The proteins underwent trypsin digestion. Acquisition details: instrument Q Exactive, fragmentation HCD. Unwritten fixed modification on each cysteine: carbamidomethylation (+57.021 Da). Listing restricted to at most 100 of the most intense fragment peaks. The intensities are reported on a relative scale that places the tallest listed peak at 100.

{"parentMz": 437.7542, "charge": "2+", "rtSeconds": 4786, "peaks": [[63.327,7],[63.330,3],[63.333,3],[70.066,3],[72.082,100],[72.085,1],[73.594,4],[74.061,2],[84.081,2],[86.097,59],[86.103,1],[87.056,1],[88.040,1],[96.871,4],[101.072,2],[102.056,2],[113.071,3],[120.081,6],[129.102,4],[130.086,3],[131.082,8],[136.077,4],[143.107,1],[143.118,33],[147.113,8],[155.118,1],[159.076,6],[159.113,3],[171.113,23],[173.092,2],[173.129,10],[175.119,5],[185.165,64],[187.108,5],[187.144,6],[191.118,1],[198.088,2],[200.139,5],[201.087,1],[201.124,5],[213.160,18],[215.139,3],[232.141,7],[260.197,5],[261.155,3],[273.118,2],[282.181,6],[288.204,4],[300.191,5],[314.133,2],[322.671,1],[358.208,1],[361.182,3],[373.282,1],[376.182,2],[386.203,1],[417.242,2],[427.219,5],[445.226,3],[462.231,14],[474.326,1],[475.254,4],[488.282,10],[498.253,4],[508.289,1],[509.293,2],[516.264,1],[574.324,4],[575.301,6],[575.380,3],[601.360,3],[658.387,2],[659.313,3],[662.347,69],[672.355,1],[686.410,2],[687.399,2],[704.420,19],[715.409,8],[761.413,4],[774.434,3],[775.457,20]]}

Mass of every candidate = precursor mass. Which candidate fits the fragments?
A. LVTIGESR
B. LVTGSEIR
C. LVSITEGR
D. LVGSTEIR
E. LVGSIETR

C

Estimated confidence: 0.99
Fragment annotation: 72.082 -> imm. V | 74.061 -> imm. T | 86.097 -> imm. L/I | 102.056 -> imm. E | 159.113 -> int VS-CO | 173.129 -> int SI-CO | 175.119 -> y1 | 185.165 -> a2 | 187.108 -> int VS | 187.144 -> int IT-CO | 201.124 -> int SI | 213.160 -> b2 | 215.139 -> int IT | 232.141 -> y2 | 282.181 -> b3-H2O | 300.191 -> b3 | 322.671 -> y6-H2O++ | 361.182 -> y3 | 462.231 -> y4 | 662.347 -> y6 | 761.413 -> y7
Probable second peptide in the scan: VAETTLIK, 2+, precursor 437.77. Ions: 147.113 -> y1 | 171.113 -> b2 | 260.197 -> y2 | 373.282 -> y3 | 474.326 -> y4 | 575.380 -> y5 | 704.420 -> y6 | 775.457 -> y7